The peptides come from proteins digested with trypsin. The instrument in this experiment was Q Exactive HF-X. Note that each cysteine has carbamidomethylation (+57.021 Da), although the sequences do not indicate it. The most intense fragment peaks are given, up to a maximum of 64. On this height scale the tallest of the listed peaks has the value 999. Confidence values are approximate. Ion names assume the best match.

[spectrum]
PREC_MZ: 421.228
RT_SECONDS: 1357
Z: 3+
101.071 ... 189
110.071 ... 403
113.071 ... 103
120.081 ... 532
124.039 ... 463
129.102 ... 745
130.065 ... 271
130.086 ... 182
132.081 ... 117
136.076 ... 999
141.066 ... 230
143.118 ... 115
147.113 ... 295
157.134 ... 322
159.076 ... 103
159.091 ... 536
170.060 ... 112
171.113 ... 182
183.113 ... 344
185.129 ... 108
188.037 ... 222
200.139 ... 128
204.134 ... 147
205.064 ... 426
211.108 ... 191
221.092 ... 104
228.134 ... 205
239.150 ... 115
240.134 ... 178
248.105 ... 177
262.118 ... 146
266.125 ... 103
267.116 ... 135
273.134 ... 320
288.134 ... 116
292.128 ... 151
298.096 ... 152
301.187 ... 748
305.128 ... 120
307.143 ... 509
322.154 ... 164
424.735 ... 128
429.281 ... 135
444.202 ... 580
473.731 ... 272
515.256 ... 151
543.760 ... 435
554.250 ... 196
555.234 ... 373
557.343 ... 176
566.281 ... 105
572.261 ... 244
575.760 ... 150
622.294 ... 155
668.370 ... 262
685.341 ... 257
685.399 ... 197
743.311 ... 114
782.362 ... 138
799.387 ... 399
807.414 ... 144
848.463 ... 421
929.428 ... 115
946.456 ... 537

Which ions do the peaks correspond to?
101.071 = Imm-Q, 129.102 = y1-H2O, 130.086 = y1-NH3, 136.076 = Imm-Y, 147.113 = y1, 159.091 = Imm-W, 200.139 = a2, 204.134 = y2, 211.108 = b2-NH3, 228.134 = b2, 301.187 = y3, 424.735 = y7^2, 429.281 = y4, 557.343 = y5, 566.281 = y9-NH3^2, 668.370 = y6-NH3, 685.399 = y6, 848.463 = y7

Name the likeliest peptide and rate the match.
  LNWYQQKPGK, high

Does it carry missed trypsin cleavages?
No site was missed.